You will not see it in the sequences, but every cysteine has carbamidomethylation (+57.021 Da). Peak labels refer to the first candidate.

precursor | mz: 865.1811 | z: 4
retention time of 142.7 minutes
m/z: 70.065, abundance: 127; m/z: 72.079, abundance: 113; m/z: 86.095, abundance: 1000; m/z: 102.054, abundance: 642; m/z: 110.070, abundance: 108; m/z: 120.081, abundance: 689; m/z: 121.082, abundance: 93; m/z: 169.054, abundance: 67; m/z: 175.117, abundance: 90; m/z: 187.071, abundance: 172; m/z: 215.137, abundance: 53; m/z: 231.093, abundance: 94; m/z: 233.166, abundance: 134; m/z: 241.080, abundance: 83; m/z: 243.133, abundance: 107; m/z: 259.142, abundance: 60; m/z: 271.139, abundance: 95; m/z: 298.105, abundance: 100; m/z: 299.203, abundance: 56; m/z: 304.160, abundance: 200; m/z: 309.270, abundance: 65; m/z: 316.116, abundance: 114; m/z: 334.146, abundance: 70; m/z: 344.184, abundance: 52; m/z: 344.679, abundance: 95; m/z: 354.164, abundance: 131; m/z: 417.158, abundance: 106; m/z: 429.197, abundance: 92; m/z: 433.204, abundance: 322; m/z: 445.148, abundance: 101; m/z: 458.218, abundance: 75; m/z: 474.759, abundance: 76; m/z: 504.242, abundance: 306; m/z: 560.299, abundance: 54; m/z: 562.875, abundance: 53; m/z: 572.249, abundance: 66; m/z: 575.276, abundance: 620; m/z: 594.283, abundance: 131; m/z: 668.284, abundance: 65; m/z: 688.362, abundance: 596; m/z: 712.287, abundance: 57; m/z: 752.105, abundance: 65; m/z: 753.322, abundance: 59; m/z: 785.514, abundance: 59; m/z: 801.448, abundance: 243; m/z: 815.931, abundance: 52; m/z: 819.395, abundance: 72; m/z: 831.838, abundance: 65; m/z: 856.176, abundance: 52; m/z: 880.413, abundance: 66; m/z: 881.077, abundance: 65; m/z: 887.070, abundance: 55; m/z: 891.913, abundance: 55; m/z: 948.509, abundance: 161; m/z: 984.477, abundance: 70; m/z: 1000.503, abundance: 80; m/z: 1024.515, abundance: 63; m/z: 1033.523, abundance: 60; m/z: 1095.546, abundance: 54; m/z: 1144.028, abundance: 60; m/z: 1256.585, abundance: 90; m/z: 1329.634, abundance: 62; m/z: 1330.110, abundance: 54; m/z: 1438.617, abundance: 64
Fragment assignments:
* 175.117 = y1 +R
* 304.160 = y2 +E
* 433.204 = y3 +E
* 504.242 = y4 +A
* 575.276 = y5 +A
* 688.362 = y6 +L
* 344.679 = y6 2+
* 801.448 = y7 +L
* 948.509 = y8 +F
* 474.759 = y8 2+
* 1000.503 = y26 3+
* 243.133 = b2 +EL
* 891.913 = b15 2+
* 1033.523 = b18 2+ +IAV
* 354.164 = b3-H2O
* 1024.515 = b18-H2O 2+
* 102.054 = a1
* 215.137 = a2
* 344.184 = a3
* 187.071 = EG internal
* 429.197 = AVEE internal
* 72.079 = V immonium
* 86.095 = L/I immonium
* 110.070 = H immonium
* 120.081 = F immonium
Interpretation: ELESK(carb)LETVESELHDIAVEEGEFLLAAEER
Probability: 35%
Not ruled out: nothing close

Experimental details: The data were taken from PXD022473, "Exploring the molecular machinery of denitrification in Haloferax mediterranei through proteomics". Source species: Haloferax mediterranei ATCC 33500. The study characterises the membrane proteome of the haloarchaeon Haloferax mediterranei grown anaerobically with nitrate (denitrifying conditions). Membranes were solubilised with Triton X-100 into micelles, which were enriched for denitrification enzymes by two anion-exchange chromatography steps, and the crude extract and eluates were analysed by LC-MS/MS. Recorded for this sample: strain: R-4 (ATCC 33500); material: membrane fraction (detergent micelles); genotype: wild type; treatment: anaerobic with 50 mM nitrate (denitrifying); time: 6 days anaerobic incubation; medium: 20% salt water with 0.5% yeast extract; extract: Triton X-100 solubilised membrane proteins; method: reversed-phase peptide LC, positive ESI QTOF, Auto MS/MS. Digestion: trypsin. The method of fragmentation was CID.